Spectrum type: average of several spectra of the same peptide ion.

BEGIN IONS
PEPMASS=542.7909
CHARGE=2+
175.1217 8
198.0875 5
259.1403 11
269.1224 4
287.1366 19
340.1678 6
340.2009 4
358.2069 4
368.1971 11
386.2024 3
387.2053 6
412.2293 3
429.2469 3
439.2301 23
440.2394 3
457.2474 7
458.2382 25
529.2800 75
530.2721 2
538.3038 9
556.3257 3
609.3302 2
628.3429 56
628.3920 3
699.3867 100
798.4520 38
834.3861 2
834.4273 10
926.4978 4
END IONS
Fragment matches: y1 +R 175.1217, y3 +PD 387.2053, y4 +A 458.2382, y5 +A 529.2800, y6 +V 628.3429, y7 +A 699.3867, y8 +V 798.4520, y10 +GA 926.4978, b4 287.1366, b5 +V 386.2024, b6 +A 457.2474, b7 +V 556.3257, y4-H2O 440.2394, b3-H2O 198.0875, b4-H2O 269.1224, b5-H2O 368.1971, b6-H2O 439.2301, b7-H2O 538.3038, b8-H2O 609.3302, a4 259.1403, a5 358.2069, a6 429.2469
First choice: GTGAVAVAAPDR 0.99
Intensity explained: 93%
Residues the ladder does not order: G1-T2, G3-A4, P10-D11

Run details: Sample organism: Zea mays. Fragmented by CID.